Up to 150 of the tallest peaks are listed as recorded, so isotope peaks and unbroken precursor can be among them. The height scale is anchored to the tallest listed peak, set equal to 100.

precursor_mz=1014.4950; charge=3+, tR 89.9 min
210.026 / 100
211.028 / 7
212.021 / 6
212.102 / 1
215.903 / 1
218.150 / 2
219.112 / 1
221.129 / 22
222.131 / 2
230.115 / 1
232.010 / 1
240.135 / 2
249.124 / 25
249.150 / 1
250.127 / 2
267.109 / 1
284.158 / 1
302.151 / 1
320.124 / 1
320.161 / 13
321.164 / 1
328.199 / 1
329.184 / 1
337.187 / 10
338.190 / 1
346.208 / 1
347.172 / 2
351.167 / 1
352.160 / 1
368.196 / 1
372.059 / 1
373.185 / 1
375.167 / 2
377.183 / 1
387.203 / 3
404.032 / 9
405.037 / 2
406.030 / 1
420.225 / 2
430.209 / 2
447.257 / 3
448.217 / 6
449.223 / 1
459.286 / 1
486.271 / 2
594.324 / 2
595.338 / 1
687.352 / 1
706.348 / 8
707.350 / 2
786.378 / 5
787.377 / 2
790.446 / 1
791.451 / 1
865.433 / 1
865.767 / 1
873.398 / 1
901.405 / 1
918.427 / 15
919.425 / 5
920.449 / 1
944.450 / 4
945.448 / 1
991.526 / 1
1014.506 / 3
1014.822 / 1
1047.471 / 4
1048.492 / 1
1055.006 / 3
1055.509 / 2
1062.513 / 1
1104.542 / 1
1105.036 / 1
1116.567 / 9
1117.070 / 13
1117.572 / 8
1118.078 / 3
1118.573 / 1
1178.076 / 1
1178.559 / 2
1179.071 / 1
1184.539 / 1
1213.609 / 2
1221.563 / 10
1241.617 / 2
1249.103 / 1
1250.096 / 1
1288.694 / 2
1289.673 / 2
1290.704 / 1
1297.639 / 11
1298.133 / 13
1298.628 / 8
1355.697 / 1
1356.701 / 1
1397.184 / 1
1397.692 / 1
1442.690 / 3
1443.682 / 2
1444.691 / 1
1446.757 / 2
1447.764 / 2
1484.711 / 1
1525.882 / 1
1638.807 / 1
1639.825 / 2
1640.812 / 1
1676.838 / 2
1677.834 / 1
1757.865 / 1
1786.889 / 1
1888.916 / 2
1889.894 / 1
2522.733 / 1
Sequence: TFAQPAAFVPPRVSESATHEPDTQQSSR (very likely)
Modifications: none | Theoretical neutral mass: 3040.4639 Da | Error: -0.2 ppm | Explained intensity: 39% | Organism: Leishmania tarentolae | Observed mass: 3040.463 Da | Order not fixed by the main ion series: T1-F2, P10-T18, P21-D22, T23-R28
Peaks accounted for: b2+ 249.124, a2+ 221.129, y8+ 918.427, b3+ 320.161, y24++ 13C 1298.133, y24++ 1297.639, y24++ 13C2 1298.628, y6+ 706.348, b4+ 448.217, y8+ 13C 919.425, y9+ 1047.471, y19++ 1055.006, internal-PAAF 387.203, y19++ 13C 1055.509, y6+ 13C 707.350, b2+ 13C 250.127, internal-PAA 240.135, y22++ 1213.609, a4+ 420.225, b4-H2O+ 430.209, internal-FAQ 347.172, internal-PAAFV 486.271, a2+ 13C 222.131, y26++ 1397.184, y23++ 1249.103, y20++ 1104.542, y21++ 1178.076, b3+ 13C 321.164, b20++ 1062.513, y10+ 1184.539, b3-H2O+ 302.151, y26++ 13C 1397.692, b4+ 13C 449.223, b7+ 687.352, y20++ 13C 1105.036, y8-NH3+ 901.405, y4-H2O++ 230.115, internal-AQPA 368.196

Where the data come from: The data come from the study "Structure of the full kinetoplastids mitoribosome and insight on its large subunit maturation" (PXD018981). The study's record names Leishmania tarentolae and Trypanosoma cruzi cruzi. enzyme=trypsin. How were the spectra acquired? On Q Exactive, using HCD.